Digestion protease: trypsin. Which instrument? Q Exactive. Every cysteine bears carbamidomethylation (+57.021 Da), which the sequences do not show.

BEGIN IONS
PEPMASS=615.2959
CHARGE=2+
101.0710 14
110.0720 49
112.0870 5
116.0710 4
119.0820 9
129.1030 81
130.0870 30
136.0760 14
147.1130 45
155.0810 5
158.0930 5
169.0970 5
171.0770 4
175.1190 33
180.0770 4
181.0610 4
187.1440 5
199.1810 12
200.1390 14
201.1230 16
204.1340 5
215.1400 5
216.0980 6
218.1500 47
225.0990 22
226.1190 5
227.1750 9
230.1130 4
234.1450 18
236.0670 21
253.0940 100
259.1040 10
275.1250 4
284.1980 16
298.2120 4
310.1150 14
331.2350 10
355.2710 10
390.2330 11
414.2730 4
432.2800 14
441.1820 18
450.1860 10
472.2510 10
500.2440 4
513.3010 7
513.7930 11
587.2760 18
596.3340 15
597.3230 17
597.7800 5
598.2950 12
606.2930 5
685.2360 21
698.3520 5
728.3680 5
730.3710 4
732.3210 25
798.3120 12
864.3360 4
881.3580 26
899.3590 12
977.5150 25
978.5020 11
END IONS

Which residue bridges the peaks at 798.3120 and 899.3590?
The difference is 101.0470, which corresponds to threonine (T), residue mass 101.0477.

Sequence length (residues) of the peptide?
Peptide length = 11 residues.

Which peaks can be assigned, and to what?
147.1130 is y(1), 218.1500 is y(2), 331.2350 is y(3), 432.2800 is y(4), 977.5150 is y(9), 253.0940 is b(2), 310.1150 is b(3), 685.2360 is b(6), 798.3120 is b(7), 899.3590 is b(8), 450.1860 is b(8)++, 129.1030 is y(1)-H2O, 130.0870 is y(1)-NH3, 200.1390 is y(2)-H2O, 201.1230 is y(2)-NH3, 414.2730 is y(4)-H2O, 881.3580 is b(8)-H2O, 441.1820 is b(8)-H2O++, 225.0990 is a(2), 606.2930 is precursor-H2O++, 187.1440 is internal IT-CO, 215.1400 is internal IT, 101.0710 is imm Q, 110.0720 is imm H

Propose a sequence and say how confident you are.
1. DHGSCQITIAK | very likely

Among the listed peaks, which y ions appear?
y1, y2, y3, y4 and y9.

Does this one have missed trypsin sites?
Missed sites: 0.